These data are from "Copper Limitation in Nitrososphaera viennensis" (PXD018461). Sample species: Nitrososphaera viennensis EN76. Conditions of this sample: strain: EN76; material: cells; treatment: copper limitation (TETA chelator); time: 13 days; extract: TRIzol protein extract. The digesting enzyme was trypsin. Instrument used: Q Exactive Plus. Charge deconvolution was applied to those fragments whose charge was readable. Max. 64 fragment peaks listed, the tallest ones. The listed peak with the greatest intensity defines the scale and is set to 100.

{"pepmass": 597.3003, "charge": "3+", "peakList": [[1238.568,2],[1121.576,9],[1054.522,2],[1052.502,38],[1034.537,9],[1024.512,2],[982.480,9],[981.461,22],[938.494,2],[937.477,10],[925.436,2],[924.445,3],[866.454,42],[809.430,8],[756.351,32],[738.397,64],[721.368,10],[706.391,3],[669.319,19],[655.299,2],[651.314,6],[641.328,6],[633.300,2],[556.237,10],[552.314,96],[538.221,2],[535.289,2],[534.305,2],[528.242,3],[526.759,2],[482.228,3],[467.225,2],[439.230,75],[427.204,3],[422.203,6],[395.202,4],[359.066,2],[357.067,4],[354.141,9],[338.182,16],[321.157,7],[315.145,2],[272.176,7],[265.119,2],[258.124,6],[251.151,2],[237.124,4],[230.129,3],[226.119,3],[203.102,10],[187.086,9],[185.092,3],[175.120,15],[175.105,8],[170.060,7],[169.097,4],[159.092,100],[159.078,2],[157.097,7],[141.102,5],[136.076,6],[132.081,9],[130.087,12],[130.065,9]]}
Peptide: TTTDHISPAGAWLTYR [firm]
Mods: none | Formula: C80H120N22O25 | Share of listed intensity explained: 88% | Bonds covered: 12 of 15 | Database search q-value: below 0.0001 | Source protein: Aconitate hydratase (aco, A0A060HP07) | Protein positions: 575-590 | Taxon: Nitrososphaera viennensis | Measured neutral mass: 1788.879 Da
Fragment assignments:
  136.076 Y immonium
  141.102 int. PA-CO
  159.092 W immonium
  169.097 int. PA
  175.105 a2
  175.120 y1
  185.092 b2-H2O
  203.102 b2
  226.119 int. PAG
  230.129 int. AW-CO
  237.124 int. TY-CO
  251.151 int. HI
  258.124 int. AW
  265.119 int. TY
  315.145 int. GAW
  321.157 y2-NH3
  338.182 y2
  354.141 int. TDH
  422.203 y3-NH3
  427.204 b8++
  439.230 y3
  467.225 int. TDHI
  482.228 b10-H2O++
  526.759 b11++
  528.242 a5
  534.305 y4-H2O
  535.289 y4-NH3
  538.221 b5-H2O
  552.314 y4
  556.237 b5
  641.328 a6
  651.314 b6-H2O
  669.319 b6
  721.368 y5-NH3
  738.397 y5
  756.351 b7
  809.430 y6
  866.454 y7
  924.445 b9
  937.477 y8
  981.461 b10
  1024.512 a11
  1034.537 y9
  1052.502 b11
  1121.576 y10
  1238.568 b12